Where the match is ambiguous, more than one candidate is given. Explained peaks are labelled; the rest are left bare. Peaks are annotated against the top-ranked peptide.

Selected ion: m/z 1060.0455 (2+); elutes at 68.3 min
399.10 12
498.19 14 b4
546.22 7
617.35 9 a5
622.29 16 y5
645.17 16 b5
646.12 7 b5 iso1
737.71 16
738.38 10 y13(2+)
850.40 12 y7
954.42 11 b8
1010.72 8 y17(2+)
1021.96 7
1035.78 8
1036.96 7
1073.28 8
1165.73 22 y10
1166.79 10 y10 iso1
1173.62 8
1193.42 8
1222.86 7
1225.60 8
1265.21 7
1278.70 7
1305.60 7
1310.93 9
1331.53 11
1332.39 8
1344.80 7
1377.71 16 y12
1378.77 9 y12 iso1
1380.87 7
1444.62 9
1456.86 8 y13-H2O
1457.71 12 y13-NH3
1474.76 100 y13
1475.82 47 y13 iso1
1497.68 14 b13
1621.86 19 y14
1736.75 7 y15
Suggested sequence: VPWDFPPDTTLLDLQNNK(+6.02)
Est. probability: 0.99
Mods: a heavy SILAC label on K18
Theoretical neutral mass: 2118.0729 Da
Share of listed intensity explained: 69%
Cleavages seen: 8 of 17
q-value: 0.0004
Species: Mus musculus
Neutral mass: 2118.076 Da
Order not shown by the fragments: P2-W3, P7-D8, T9-L11, L12-D13, L14-K18

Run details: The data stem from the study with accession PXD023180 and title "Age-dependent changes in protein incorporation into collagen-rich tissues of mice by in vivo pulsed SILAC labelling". Species sampled: Mus musculus. The enzyme used for digestion was trypsin. These are CID spectra. Fragments were measured at unit resolution, so match them within 0.5 m/z.